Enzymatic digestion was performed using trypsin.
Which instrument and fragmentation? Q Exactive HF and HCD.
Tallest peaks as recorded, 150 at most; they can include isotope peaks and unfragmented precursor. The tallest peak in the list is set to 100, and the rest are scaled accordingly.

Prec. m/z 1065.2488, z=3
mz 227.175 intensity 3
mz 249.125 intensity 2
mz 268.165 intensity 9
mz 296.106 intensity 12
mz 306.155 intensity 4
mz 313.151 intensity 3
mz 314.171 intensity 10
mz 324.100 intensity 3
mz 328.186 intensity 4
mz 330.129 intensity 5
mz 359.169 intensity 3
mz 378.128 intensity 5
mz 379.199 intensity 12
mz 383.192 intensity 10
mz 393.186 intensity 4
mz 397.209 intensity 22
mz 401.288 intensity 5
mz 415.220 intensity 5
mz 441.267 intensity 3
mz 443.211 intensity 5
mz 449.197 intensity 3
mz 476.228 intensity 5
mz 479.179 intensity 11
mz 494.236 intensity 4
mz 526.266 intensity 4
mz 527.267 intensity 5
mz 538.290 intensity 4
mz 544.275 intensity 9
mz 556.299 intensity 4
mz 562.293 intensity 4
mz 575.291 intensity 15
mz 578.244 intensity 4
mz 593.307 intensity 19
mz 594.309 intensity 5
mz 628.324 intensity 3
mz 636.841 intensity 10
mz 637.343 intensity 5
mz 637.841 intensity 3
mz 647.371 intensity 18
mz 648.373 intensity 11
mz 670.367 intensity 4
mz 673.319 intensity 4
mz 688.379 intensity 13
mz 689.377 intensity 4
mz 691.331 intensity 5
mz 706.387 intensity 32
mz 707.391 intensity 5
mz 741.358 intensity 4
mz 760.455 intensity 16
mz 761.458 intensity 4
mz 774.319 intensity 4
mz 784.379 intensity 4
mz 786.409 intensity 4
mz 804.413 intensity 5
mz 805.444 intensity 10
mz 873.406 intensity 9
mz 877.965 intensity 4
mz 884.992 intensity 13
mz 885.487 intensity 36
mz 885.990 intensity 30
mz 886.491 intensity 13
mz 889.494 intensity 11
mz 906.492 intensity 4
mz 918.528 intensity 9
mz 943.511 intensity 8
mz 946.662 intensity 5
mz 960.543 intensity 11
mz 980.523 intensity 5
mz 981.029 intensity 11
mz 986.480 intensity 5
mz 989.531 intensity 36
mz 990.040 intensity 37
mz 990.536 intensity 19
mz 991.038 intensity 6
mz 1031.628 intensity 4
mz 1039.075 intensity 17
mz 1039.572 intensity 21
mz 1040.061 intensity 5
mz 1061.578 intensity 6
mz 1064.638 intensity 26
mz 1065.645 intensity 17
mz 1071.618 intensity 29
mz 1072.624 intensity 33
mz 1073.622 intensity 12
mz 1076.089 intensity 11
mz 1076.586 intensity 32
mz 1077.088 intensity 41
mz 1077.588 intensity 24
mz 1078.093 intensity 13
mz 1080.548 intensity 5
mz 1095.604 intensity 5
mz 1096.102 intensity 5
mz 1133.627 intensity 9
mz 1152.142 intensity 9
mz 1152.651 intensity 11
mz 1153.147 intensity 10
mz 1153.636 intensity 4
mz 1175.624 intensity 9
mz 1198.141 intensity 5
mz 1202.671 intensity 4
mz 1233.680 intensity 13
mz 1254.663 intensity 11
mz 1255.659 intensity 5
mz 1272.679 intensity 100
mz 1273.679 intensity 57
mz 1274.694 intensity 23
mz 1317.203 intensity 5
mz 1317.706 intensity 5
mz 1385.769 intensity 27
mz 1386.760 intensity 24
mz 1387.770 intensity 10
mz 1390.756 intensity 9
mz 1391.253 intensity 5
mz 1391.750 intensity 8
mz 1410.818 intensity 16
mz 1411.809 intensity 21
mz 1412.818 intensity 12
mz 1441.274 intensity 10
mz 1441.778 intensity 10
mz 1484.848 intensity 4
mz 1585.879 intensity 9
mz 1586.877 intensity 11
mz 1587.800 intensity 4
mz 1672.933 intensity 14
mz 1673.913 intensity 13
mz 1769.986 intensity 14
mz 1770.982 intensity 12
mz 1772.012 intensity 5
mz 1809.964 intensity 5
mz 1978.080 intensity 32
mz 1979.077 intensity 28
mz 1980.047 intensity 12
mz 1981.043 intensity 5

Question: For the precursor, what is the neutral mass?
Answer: Multiplying (m/z − 1.00728) by 3 gives a neutral mass of 3192.725 Da.

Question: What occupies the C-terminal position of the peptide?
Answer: K (lysine).

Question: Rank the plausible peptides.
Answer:
#1 EALTFDDVLLVPAHSTVLPNTAELGTQLTK (prob. 90%)

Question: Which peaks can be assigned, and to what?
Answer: 227.175 is internal-LL, 249.125 is internal-TF, 268.165 is internal-VPA, 306.155 is internal-PAH, 313.151 is internal-PNT, 314.171 is b(3)+, 328.186 is internal-DVL, 330.129 is internal-DDV, 378.128 is internal-FDD, 393.186 is internal-PAHS, 397.209 is b(4)-H2O+, 415.220 is b(4)+, 441.267 is internal-DVLL, 443.211 is internal-DDVL, 479.179 is internal-TFDD, 494.236 is internal-PAHST, 544.275 is b(5)-H2O+, 562.293 is b(5)+, 593.307 is internal-PAHSTV, 594.309 is internal-PAHSTV isotope, 628.324 is y(12)-NH3++, 636.841 is y(12)++, 637.343 is y(12)++ isotope, 637.841 is y(12)++ 2nd isotope, 647.371 is y(6)+, 648.373 is y(6)+ isotope, 760.455 is y(7)+, 761.458 is y(7)+ isotope, 774.319 is b(7)-H2O+, 873.406 is b(8)-H2O+, 889.494 is y(8)+, 943.511 is y(9)-NH3+, 960.543 is y(9)+, 980.523 is y(19)-H2O++, 981.029 is y(19)-NH3++, 986.480 is b(9)-H2O+, 989.531 is y(19)++, 990.040 is y(19)++ isotope, 990.536 is y(19)++ 2nd isotope, 991.038 is y(19)++ 3rd isotope, 1039.075 is y(20)++, 1039.572 is y(20)++ isotope, 1061.578 is y(10)+, 1095.604 is y(21)++, 1096.102 is y(21)++ isotope, 1152.142 is y(22)++, 1152.651 is y(22)++ isotope, 1153.147 is y(22)++ 2nd isotope, 1175.624 is y(11)+, 1254.663 is y(12)-H2O+, 1255.659 is y(12)-H2O+ isotope, 1272.679 is y(12)+, 1273.679 is y(12)+ isotope, 1385.769 is y(13)+, 1484.848 is y(14)+, 1585.879 is y(15)+, 1586.877 is y(15)+ isotope, 1672.933 is y(16)+, 1809.964 is y(17)+, 1978.080 is y(19)+, 1979.077 is y(19)+ isotope

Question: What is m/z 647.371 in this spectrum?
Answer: The ion y(6)+ gives the peak at m/z 647.371; it corresponds to the last 6 residues (GTQLTK), charge 1+.

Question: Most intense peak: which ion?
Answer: m/z 1272.679 is labelled y(12)+, which refers to the last 12 residues (PNTAELGTQLTK), charge 1+.

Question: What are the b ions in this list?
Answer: b3, b4 and b5.